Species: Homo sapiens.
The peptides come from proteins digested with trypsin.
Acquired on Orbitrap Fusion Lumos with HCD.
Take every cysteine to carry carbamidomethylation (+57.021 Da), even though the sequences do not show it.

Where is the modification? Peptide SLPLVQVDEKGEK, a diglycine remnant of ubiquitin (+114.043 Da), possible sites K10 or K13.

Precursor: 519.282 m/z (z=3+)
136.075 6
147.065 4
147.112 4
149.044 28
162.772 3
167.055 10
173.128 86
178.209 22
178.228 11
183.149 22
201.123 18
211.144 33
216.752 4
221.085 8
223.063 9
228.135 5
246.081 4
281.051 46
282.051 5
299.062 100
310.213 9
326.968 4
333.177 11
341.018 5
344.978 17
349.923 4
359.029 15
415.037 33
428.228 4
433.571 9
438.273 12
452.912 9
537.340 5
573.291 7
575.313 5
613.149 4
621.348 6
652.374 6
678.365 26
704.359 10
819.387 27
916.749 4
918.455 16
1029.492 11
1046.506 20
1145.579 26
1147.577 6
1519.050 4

SLPLVQVDEK(gg)GEK, modified at K10. The ion evidence from y1 at 147.112 and y3 at 333.177 matches a modified K10 and not a modification on K13.

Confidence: 0.99
Annotated peaks: y1 = 147.112, a2 = 173.128, b2 = 201.123, internal PLV = 310.213, y3 = 333.177, internal PLVQ = 438.273, internal PLVQV = 537.340, y9 2+ = 573.291, y4 = 575.313, y11 2+ = 678.365, y5 = 704.359, y6 = 819.387, y7 = 918.455, y8-NH3 = 1029.492, y8 = 1046.506, y9 = 1145.579